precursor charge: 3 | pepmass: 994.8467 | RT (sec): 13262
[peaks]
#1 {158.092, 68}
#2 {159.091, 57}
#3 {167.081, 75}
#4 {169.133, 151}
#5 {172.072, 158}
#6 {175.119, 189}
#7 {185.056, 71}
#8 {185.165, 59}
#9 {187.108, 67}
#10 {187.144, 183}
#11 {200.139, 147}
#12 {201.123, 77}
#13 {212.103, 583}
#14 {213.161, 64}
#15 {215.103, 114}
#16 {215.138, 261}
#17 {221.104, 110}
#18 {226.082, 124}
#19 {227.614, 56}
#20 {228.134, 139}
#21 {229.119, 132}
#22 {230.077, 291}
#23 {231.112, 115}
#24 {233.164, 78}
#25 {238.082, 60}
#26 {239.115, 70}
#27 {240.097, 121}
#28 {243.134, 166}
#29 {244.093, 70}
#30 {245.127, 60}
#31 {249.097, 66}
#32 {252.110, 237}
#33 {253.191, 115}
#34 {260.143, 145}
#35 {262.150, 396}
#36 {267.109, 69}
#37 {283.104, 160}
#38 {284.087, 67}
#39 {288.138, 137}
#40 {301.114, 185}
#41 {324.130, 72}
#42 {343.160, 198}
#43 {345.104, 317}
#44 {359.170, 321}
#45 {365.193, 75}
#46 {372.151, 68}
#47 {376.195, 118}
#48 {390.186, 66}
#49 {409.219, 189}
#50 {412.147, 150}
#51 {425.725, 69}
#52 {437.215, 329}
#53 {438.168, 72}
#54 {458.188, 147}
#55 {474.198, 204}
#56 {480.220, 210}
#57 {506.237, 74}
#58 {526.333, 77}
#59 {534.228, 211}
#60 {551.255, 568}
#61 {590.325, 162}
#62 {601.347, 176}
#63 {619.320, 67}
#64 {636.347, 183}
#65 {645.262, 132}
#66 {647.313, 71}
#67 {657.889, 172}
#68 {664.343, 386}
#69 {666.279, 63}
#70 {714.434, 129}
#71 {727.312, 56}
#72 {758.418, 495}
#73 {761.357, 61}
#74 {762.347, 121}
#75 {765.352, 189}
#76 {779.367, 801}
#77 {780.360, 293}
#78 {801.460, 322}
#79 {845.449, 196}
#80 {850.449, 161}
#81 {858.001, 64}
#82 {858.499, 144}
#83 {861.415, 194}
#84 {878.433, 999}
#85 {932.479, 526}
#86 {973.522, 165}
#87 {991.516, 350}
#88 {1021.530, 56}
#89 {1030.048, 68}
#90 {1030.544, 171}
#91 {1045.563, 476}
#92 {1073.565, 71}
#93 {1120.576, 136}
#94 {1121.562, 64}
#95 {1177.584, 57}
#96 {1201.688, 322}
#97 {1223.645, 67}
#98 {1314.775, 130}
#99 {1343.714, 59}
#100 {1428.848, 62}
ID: HPNFNGNTLDNDIMLIKLSSPATLNSR - 90%
PTMs: none | Precursor mass error: +5.1 ppm | Backbone bonds with an ion: 8 of 26 | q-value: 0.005 | Species: Sus scrofa | Stretches of unproven order: H1-K17, P21-A22, T23-L24
Assignments: 175.119 y1; 262.150 y2; 376.195 y3; 590.325 y5; 758.418 y7; 845.449 y8; 932.479 y9; 1045.563 y10; 158.092 y1-NH3; 245.127 y2-NH3; 359.170 y3-NH3

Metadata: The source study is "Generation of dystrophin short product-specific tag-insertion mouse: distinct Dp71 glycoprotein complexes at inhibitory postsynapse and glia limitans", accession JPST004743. Material from Mus musculus was analysed. Anti-HA immunoprecipitation of Dp71 complexes from adult mouse brain tissue; LC-MS/MS on a Q Exactive. The digest was prepared with trypsin. Spectra were recorded on Q Exactive using HCD fragmentation.